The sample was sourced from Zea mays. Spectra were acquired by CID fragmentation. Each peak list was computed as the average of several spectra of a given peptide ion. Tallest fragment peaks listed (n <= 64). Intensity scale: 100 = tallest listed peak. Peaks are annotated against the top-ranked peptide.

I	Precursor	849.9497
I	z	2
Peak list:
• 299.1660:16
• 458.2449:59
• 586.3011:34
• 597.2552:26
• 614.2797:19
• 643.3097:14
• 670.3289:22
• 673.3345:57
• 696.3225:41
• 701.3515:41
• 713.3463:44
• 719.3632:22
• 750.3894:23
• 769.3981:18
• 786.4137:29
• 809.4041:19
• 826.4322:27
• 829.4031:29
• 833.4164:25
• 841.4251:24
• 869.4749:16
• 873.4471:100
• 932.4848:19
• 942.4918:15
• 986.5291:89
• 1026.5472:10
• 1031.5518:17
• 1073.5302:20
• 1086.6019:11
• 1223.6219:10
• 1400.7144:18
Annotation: 873.4471 [y7], 986.5291 [y8], 458.2449 [y3], 673.3345 [y5], 713.3463 [b8], 696.3225 [b8-17], 586.3011 [y4], 786.4137 [y6], 826.4322 [b9], 597.2552 [b7-17], 841.4251 [precursor-17^2], 750.3894 [y13^2], 614.2797 [b7], 809.4041 [b9-17], 1400.7144 [y12], 769.3981 [y6-17], 299.1660 [b4], 1026.5472 [b11], 1223.6219 [b13-18]
Candidates, best first:
1. GAAVSNNVISLSQPWR, near certain
PTMs: none
Calculated monoisotopic mass: 1697.8849 Da
Matched intensity: 73%
Backbone bonds with an ion: 9 of 15
Order not fixed by the main ion series: G1-A3, S5-N7, P14-R16